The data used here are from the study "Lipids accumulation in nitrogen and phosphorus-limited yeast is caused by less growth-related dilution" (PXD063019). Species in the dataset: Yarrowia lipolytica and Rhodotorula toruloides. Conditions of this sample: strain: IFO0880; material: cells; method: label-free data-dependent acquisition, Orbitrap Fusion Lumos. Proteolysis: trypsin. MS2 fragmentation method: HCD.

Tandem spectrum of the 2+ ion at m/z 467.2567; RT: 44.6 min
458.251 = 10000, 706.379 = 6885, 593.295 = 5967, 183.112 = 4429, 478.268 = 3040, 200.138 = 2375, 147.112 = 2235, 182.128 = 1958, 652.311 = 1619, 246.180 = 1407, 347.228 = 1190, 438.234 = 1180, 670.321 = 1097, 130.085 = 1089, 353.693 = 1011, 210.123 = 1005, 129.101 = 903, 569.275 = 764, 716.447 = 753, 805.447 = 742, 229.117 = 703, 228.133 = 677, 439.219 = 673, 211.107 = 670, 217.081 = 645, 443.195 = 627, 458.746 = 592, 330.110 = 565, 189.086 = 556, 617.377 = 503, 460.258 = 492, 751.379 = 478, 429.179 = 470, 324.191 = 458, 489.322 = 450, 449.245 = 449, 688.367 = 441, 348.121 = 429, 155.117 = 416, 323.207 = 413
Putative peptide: QVLDMTVK
Confidence in the match: firm
Elemental formula: C40H72N10O13S
Calculated mass: 932.5001 Da
Mass error: -1.3 ppm
Share of listed intensity explained: 78%
Explained peaks:
458.251 = 10000 "precursor-H2O++", 706.379 = 6885 "y6", 593.295 = 5967 "y5", 183.112 = 4429 "n/a", 478.268 = 3040 "y4", 200.138 = 2375 "a2", 147.112 = 2235 "y1", 182.128 = 1958 "n/a", 652.311 = 1619 "n/a", 246.180 = 1407 "y2", 347.228 = 1190 "y3", 438.234 = 1180 "b4-H2O", 670.321 = 1097 "b6-H2O", 130.085 = 1089 "y1-NH3", 353.693 = 1011 "y6++", 210.123 = 1005 "b2-H2O", 129.101 = 903 "y1-H2O", 569.275 = 764 "b5-H2O", 716.447 = 753 "n/a", 805.447 = 742 "y7", 229.117 = 703 "internal-LD", 228.133 = 677 "b2", 439.219 = 673 "b4-NH3", 211.107 = 670 "b2-NH3", 217.081 = 645 "n/a", 443.195 = 627 "n/a", 458.746 = 592 "precursor-NH3++", 330.110 = 565 "internal-DMT-H2O", 189.086 = 556 "n/a", 617.377 = 503 "n/a", 460.258 = 492 "y4-H2O", 751.379 = 478 "n/a", 429.179 = 470 "n/a", 324.191 = 458 "b3-NH3", 489.322 = 450 "n/a", 449.245 = 449 "n/a", 688.367 = 441 "y6-H2O", 348.121 = 429 "internal-DMT", 155.117 = 416 "n/a", 323.207 = 413 "b3-H2O"